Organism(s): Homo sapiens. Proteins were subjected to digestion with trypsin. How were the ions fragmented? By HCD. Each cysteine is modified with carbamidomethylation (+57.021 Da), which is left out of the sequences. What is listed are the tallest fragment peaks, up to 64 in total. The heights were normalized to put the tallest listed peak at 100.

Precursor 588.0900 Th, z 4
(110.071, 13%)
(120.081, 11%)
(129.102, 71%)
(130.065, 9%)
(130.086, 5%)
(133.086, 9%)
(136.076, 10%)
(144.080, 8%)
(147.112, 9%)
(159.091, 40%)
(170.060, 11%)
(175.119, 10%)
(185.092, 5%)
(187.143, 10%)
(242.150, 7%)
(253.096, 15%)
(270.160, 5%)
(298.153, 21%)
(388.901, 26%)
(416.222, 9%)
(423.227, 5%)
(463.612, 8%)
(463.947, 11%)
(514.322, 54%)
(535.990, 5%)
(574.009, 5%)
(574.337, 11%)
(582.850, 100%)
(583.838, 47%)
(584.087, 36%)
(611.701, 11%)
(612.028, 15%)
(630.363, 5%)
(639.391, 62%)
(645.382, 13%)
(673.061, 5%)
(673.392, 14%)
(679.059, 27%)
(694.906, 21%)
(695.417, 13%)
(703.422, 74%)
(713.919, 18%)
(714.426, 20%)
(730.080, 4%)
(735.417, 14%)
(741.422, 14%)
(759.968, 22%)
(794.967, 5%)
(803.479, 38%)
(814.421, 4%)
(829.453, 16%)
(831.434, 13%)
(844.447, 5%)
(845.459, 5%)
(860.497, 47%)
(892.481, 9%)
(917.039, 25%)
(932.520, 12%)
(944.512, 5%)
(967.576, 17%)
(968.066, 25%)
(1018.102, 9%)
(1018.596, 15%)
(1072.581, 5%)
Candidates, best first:
1) KWTTLNSLQLHGLQLRIATR | confident
Modifications: none
Elemental formula: C105H177N33O28
Explained intensity: 67%
Backbone bonds with an ion: 11 of 19
Protein: RNA cytosine C(5)-methyltransferase NSUN2 (NSUN2, Q08J23)
Taxon: Homo sapiens
Order not shown by the fragments: K1-W2, G12-T19
Marked peaks:
110.07 H immonium
159.09 W immonium
175.12 y1
242.15 internal LQ
298.15 b2-NH3
388.90 y10^3
416.22 b3
514.32 y9^2
535.99 y14^3
574.01 y15^3
574.34 y10-NH3^2
582.85 y10^2
583.84 p-NH3^4
584.09 p-NH3^4 iso1
611.70 y16^3
630.36 b5
639.39 y11^2
645.38 y17^3
679.06 y18^3
694.91 y12-NH3^2
703.42 y12^2
759.97 y13^2
794.97 y14-NH3^2
803.48 y14^2
814.42 b7-NH3
831.43 b7
860.50 y15^2
917.04 y16^2
944.51 b8
967.58 y17^2
1018.10 y18^2
1018.60 y18^2 iso1
1072.58 b9